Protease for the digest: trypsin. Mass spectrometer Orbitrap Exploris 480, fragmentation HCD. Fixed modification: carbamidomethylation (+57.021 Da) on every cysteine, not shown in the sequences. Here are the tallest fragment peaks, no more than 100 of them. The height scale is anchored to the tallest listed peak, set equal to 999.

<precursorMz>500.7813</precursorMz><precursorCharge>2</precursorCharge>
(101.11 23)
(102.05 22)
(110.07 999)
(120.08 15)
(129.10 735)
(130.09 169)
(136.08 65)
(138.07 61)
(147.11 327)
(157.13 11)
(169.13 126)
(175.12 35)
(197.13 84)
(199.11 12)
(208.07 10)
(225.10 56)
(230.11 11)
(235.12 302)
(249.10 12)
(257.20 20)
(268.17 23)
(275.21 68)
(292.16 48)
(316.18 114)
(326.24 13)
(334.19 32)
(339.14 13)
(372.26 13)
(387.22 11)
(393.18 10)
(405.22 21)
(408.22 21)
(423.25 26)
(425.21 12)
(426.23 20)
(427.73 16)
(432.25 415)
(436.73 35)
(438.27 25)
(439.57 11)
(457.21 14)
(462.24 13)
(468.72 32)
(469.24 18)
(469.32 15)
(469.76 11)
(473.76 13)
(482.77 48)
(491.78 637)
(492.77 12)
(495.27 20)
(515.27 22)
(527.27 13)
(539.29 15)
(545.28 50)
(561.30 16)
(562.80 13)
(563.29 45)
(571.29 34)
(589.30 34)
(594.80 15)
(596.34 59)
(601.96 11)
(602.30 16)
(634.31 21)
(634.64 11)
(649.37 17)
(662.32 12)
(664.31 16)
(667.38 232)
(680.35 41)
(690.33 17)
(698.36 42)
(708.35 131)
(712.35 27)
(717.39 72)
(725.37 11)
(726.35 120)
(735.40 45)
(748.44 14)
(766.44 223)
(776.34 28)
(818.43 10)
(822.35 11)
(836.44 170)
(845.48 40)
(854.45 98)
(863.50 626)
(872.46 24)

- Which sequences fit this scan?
  HPVAGTYKK
Confidence: 0.99

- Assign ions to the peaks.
  101.11 immonium K, 110.07 immonium H, 129.10 y_1-H2O, 130.09 y_1-NH3, 136.08 immonium Y, 147.11 y_1, 169.13 int(PV-CO), 197.13 int(PV), 230.11 int(AGT), 235.12 b_2, 257.20 y_2-H2O, 268.17 int(PVA), 275.21 y_2, 292.16 int(YK), 316.18 b_3-H2O, 334.19 b_3, 387.22 b_4-H2O, 393.18 int(AGTY), 405.22 b_4, 423.25 y_8-H2O 2+, 426.23 int(PVAGT), 427.73 b_8 2+, 432.25 y_8 2+, 438.27 y_3, 462.24 b_5, 491.78 parent-H2O 2+, 545.28 b_6-H2O, 563.29 b_6, 589.30 int(PVAGTY), 596.34 y_5, 649.37 y_6-H2O, 667.38 y_6, 698.36 a_7, 708.35 b_7-H2O, 726.35 b_7, 748.44 y_7-H2O, 766.44 y_7, 836.44 b_8-H2O, 845.48 y_8-H2O, 854.45 b_8, 863.50 y_8

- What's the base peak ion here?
  The ion at m/z 110.07 is immonium H, corresponding to the immonium ion of histidine.

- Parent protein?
  GGGtGRT protein (BT_0173, Q8ABD7, Bacteroides thetaiotaomicron), residues 239 to 247 (shared; other genes: 18).